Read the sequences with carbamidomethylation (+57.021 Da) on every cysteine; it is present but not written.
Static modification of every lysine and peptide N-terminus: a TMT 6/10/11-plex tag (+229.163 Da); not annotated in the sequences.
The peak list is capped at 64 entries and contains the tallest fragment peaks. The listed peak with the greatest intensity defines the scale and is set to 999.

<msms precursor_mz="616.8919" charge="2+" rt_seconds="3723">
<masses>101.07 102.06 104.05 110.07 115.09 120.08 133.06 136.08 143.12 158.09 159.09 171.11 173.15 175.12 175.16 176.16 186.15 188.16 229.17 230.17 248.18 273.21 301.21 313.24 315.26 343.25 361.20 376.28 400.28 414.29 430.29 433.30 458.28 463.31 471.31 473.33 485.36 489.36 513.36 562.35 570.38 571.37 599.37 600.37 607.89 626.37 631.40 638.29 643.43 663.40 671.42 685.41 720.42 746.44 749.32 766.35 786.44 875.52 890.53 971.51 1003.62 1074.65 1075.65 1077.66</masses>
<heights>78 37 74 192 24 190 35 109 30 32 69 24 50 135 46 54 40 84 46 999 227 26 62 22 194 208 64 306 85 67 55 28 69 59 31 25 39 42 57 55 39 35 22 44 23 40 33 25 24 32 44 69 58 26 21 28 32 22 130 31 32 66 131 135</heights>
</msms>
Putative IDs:
* LGLGTWK (95%)
Elemental formula: C53[13C]8H99N11[15N]2O13
Matched intensity: 44%
Bond coverage: 6 of 6
What each peak is: {"376.28": "y1 +K", "562.35": "y2 +W", "663.40": "y3 +T", "720.42": "y4 +G", "890.53": "y6 +GL", "343.25": "b1 +L", "400.28": "b2 +G", "513.36": "b3 +L", "570.38": "b4 +G", "315.26": "a1", "485.36": "a3", "607.89": "prec-18^2+", "159.09": "imm(W)", "230.17": "intact tag"}

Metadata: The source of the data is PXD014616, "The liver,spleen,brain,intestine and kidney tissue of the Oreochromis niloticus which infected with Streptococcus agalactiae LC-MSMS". The sample material stems from Oreochromis niloticus niloticus. Experimental condition: fraction: 10. The proteins had been digested by trypsin. Data were collected with HCD fragmentation on Q Exactive.